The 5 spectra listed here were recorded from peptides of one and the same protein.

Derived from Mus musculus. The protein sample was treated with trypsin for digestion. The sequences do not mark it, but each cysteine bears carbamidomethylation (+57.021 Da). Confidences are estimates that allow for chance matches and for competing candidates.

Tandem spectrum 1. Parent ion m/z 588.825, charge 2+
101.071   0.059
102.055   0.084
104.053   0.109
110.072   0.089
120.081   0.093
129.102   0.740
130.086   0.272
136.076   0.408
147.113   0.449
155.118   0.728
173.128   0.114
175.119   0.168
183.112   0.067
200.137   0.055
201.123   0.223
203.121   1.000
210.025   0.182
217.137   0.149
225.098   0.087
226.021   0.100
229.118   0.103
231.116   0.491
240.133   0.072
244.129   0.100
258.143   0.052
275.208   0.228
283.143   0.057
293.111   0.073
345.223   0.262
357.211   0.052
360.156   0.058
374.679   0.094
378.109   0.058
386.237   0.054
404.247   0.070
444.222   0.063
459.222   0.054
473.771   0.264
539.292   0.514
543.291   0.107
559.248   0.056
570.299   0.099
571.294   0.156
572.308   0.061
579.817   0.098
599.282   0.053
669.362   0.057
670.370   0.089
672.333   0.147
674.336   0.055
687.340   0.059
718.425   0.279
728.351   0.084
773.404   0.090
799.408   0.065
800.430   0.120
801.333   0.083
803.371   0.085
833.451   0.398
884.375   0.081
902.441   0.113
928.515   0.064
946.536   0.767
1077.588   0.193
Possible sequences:
1) VMLDKWEKK [0.99]
Assignments: 203.12 = a2, 946.54 = y7, 129.10 = y1-18, 539.29 = y8^2+, 231.12 = b2, 147.11 = y1, 833.45 = y6, 718.43 = y5, 130.09 = y1-17, 473.77 = y7^2+, 275.21 = y2, 201.12 = int. LD-28, 902.44 = b7, 104.05 = imm(M), 543.29 = int. LDKW, 229.12 = int. LD, 244.13 = int. DK, 570.30 = b5-17, 579.82 = p-18^2+, 773.40 = b6, 102.06 = imm(E), 240.13 = int. EK-18, 404.25 = y3, 444.22 = int. KWE, 360.16 = int. MLD, 559.25 = int. DKWE, 459.22 = b4, 386.24 = y3-18, 357.21 = int. LDK, 258.14 = int. EK

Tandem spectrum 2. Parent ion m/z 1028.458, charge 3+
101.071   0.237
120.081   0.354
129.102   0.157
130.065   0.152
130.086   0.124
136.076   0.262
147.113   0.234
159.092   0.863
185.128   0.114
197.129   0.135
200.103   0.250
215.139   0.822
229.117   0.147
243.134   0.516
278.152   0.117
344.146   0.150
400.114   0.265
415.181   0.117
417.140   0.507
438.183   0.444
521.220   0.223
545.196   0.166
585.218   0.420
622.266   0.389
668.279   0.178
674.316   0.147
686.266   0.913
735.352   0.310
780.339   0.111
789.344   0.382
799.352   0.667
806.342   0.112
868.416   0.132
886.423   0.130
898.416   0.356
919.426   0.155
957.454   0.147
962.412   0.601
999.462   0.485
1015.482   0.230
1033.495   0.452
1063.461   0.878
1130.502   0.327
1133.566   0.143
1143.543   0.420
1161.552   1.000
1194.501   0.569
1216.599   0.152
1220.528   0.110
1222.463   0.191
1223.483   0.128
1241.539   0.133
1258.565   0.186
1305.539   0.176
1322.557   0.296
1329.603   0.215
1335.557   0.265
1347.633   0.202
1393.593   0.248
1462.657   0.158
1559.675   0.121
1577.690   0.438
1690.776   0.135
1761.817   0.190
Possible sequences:
1) EILGDRDSFQWDDLAQMTYLTM[Oxidation]CMK [0.99]
Assignments: 1161.55 = b10, 686.27 = y5, 1063.46 = y8, 159.09 = imm(W), 215.14 = a2, 799.35 = y6, 962.41 = y7, 1194.50 = y9, 243.13 = b2, 417.14 = int. WDD, 999.46 = y8-64, 1033.50 = b9, 438.18 = y3, 1577.69 = b13, 585.22 = y4, 1143.54 = b10-18, 622.27 = y5-64, 789.34 = b13^2+, 898.42 = y7-64, 120.08 = imm(F), 1130.50 = y9-64, 735.35 = y6-64, 1322.56 = y10, 136.08 = imm(Y), 200.10 = int. AQ, 1393.59 = y11, 101.07 = imm(Q), 147.11 = y1, 1015.48 = b9-18, 521.22 = y4-64, 1329.60 = y11-64, 1347.63 = b11, 1761.82 = b15, 1258.57 = y10-64, 1305.54 = y10-17, 545.20 = int. QWDD, 1462.66 = b12, 129.10 = y1-18, 344.15 = int. DDL, 674.32 = b11^2+, 229.12 = int. DL, 1690.78 = b14, 868.42 = b8-18, 886.42 = b8, 130.09 = y1-17, 1559.68 = b13-18, 278.15 = y2, 415.18 = int. DDLA, 185.13 = int. LA, 780.34 = b13-18^2+

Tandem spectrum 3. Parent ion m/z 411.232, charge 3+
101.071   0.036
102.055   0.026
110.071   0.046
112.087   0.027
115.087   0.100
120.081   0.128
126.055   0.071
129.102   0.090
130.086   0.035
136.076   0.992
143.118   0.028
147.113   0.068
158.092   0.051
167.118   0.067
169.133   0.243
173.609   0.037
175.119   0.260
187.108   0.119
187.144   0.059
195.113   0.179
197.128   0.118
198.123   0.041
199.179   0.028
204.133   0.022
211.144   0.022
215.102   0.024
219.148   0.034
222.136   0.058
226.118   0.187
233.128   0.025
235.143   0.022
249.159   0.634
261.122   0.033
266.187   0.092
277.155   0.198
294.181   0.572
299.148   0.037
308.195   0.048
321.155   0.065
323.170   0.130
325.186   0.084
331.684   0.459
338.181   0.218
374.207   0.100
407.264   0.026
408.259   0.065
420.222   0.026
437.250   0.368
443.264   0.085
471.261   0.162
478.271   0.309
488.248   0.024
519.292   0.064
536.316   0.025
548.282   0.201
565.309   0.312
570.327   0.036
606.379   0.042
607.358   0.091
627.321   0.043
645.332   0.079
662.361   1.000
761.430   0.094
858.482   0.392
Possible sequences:
1) LYPPVPQVYR [0.99]
Assignments: 662.36 = y5, 136.08 = imm(Y), 249.16 = a2, 294.18 = int. PPV, 331.68 = y5^2+, 858.48 = y7, 437.25 = y3, 565.31 = y4, 478.27 = y8^2+, 175.12 = y1, 169.13 = int. PV-28, 338.18 = y2, 548.28 = y4-17, 277.16 = b2, 226.12 = int. PQ, 195.11 = int. PP, 471.26 = b4, 323.17 = y5-17^2+, 197.13 = int. PV, 374.21 = b3, 761.43 = y6, 443.26 = a4, 325.19 = int. VPQ, 645.33 = y5-17, 167.12 = int. PP-28, 321.16 = y2-17, 519.29 = int. PPVPQ, 158.09 = y1-17, 198.12 = int. PQ-28, 570.33 = b5, 101.07 = imm(Q), 261.12 = int. YP, 112.09 = imm(R-17), 420.22 = y3-17, 233.13 = int. YP-28, 488.25 = int. PQVY

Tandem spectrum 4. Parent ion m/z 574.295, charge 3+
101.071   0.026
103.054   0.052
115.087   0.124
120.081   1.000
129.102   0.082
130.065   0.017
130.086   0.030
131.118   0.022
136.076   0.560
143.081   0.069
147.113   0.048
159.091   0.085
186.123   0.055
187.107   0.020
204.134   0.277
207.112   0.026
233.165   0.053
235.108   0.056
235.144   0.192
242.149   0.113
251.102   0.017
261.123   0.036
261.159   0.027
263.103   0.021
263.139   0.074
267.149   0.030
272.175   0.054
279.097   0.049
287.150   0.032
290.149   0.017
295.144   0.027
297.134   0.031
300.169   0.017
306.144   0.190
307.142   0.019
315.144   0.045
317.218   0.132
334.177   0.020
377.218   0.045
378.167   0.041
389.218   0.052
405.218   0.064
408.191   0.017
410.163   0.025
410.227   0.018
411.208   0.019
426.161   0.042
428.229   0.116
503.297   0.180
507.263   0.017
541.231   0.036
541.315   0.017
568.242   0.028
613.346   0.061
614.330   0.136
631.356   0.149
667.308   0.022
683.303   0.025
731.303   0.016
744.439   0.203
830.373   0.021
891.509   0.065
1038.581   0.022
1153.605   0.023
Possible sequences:
1) AAYVYDFFLQWIGK [0.99]
Assignments: 120.08 = imm(F), 136.08 = imm(Y), 204.13 = y2, 744.44 = y6, 235.14 = int. YV-28, 306.14 = b3, 503.30 = y4, 631.36 = y5, 614.33 = y5-17, 317.22 = y3, 115.09 = a2, 428.23 = int. LQW, 242.15 = int. LQ, 159.09 = imm(W), 129.10 = y1-18, 263.14 = int. YV, 143.08 = b2, 891.51 = y7, 235.11 = int. AY, 186.12 = y2-18, 272.18 = int. WI-28, 233.17 = int. FL-28, 389.22 = int. FLQ, 279.10 = int. YD, 147.11 = y1, 315.14 = int. QW, 378.17 = int. VYD, 541.23 = int. YVYD, 287.15 = int. QW-28, 267.15 = int. FF-28, 130.09 = y1-17, 295.14 = int. FF, 261.16 = int. FL, 207.11 = int. AY-28, 101.07 = imm(Q), 683.30 = b6, 1153.61 = y9, 1038.58 = y8, 263.10 = int. DF, 830.37 = b7, 334.18 = int. AYV, 187.11 = y2-17, 300.17 = int. WI, 541.32 = int. LQWI, 251.10 = int. YD-28

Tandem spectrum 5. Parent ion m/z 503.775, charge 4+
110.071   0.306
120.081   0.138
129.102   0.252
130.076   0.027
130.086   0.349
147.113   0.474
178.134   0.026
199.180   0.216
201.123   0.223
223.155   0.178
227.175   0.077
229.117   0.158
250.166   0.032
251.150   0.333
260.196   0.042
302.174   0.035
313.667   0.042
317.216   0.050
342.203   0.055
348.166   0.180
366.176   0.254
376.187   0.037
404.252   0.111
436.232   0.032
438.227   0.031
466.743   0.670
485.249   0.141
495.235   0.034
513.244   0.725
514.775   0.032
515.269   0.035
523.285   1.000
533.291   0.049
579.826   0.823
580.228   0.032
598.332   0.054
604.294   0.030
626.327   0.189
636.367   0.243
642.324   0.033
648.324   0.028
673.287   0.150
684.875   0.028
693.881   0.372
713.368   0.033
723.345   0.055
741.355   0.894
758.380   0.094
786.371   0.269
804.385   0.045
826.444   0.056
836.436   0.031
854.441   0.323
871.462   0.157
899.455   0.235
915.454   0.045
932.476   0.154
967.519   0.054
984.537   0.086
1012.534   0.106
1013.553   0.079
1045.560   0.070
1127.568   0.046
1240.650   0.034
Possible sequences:
1) HLDFLDILLGARDESGIK [0.99]
Assignments: 523.29 = y10^2+, 741.36 = b6, 579.83 = y11^2+, 513.24 = b4, 466.74 = y9^2+, 147.11 = y1, 693.88 = y13^2+, 130.09 = y1-17, 251.15 = b2, 854.44 = b7, 110.07 = imm(H), 366.18 = b3, 129.10 = y1-18, 636.37 = y12^2+, 201.12 = int. LD-28, 199.18 = int. IL-28, 626.33 = b5, 348.17 = b3-18, 223.16 = a2, 229.12 = int. LD, 932.48 = y9, 485.25 = a4, 120.08 = imm(F), 404.25 = y4, 227.18 = int. IL, 1045.56 = y10, 826.44 = a7, 342.20 = int. LDI, 723.35 = b6-18, 598.33 = a5, 967.52 = b8, 317.22 = y3, 533.29 = y5, 915.45 = y9-17, 313.67 = b5^2+, 260.20 = y2, 376.19 = int. LDF, 495.24 = b4-18, 514.78 = y10-17^2+, 438.23 = y8^2+, 684.88 = y13-18^2+, 648.32 = y6

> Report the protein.
Cytochrome P450 4B1 (Cyp4b1, Q64462).

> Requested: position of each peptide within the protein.
AAYVYDFFLQWIGK (111-124), VMLDKWEKK (163-171), HLDFLDILLGARDESGIK (282-299), EILGDRDSFQWDDLAQMTYLTMCMK (347-371), LYPPVPQVYR (376-385).

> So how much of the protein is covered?
Residue count: 76 covered of 511 total (15%).